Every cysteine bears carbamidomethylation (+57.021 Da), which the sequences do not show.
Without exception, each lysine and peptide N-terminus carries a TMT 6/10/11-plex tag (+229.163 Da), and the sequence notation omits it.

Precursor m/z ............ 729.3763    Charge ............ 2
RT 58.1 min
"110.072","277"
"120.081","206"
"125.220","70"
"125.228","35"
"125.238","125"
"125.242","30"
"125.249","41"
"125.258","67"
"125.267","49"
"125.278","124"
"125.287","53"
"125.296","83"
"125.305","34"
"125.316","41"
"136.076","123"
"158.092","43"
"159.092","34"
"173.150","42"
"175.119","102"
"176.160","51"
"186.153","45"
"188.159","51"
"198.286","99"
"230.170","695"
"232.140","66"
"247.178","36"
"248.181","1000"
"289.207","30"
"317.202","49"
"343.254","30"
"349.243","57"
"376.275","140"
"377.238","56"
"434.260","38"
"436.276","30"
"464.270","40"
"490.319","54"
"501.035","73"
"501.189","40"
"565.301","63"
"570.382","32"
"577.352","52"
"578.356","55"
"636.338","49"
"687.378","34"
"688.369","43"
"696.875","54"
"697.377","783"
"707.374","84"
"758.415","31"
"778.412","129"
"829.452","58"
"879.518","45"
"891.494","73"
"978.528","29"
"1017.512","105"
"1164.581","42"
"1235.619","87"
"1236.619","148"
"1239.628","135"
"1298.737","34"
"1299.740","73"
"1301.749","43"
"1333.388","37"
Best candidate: FGMAAALSGTM(+15.99)R
Est. probability: 0.90
Monoisotopic mass: 1456.7369 Da; Precursor error: +0.8 ppm; Explained intensity: 40%; Bond coverage: 9 of 11; Source protein: Very long-chain specific acyl-CoA dehydrogenase, mitochondrial (acadvl, A0A8C5BSU8); Taxon: Gadus morhua; Order not shown by the fragments: G9-M11
Fragment annotation: 697.38 = prec-CH4SO++, 230.17 = whole tag, 120.08 = imm(F), 778.41 = b6, 1017.51 = y11-CH4SO, 175.12 = y1, 707.37 = b5, 891.49 = b7, 565.30 = b3, 829.45 = y9-CH4SO, 349.24 = a1, 377.24 = b1, 636.34 = b4, 158.09 = y1-NH3, 434.26 = b2, 687.38 = y7-CH4SO, 758.42 = y8-CH4SO, 978.53 = b8

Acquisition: Derived from Gadus morhua. Juvenile male Atlantic cod were injected with the Ppar agonists WY-14,643 or GW501516 at low and high dose, or with solvent control. Liver proteomics with TMT 10-plex labelling was used to study effects on lipid metabolism. Liver lysed in urea, trypsin digested, TMT 10-plex labelled, high-pH reversed-phase fractionated into 8 fractions, 2-hour nano-LC gradient, Q Exactive HF. Sample conditions: material: liver. The digest was prepared with trypsin. Peptides were fragmented with HCD.